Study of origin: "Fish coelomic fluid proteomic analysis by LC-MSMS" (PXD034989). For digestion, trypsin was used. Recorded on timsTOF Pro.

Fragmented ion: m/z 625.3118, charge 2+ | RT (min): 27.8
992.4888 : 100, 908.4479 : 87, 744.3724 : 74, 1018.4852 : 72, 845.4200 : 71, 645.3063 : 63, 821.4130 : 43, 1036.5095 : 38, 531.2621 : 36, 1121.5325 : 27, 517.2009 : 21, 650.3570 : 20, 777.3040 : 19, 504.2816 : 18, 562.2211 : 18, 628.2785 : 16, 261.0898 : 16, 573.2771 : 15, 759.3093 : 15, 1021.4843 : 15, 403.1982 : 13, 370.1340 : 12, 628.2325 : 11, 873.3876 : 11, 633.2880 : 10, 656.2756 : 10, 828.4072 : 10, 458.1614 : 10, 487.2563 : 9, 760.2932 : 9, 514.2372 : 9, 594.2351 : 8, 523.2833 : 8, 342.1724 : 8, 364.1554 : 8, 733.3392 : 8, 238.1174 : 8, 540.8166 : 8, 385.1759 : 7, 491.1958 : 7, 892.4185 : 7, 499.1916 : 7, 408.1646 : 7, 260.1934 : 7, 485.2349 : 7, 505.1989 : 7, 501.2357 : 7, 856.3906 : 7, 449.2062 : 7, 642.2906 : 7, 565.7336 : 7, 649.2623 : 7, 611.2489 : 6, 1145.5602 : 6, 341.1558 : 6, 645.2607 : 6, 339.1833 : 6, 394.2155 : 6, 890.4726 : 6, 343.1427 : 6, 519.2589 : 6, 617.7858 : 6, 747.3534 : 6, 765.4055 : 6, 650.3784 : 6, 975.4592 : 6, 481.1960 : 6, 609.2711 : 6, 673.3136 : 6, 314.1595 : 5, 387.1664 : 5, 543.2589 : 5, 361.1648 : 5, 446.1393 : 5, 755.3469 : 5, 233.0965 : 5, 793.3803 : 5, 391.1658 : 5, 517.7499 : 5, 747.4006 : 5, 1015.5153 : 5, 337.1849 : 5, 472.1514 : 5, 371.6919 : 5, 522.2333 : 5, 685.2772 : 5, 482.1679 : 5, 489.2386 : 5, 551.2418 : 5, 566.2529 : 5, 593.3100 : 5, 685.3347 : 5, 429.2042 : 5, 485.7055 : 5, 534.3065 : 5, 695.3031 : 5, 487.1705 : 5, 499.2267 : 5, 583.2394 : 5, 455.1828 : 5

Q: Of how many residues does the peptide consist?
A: The peptide has 11 residues.

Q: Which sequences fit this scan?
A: NVQSGNFQDLK, 99%

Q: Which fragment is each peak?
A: 260.1934 = y2+, 342.1724 = b3+, 429.2042 = b4+, 583.2394 = b6-NH3+, 650.3570 = y5+, 747.3534 = b7+, 821.4130 = y7+, 908.4479 = y8+, 1018.4852 = y9-H2O+, 1036.5095 = y9+

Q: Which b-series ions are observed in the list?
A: b3, b4 and b7.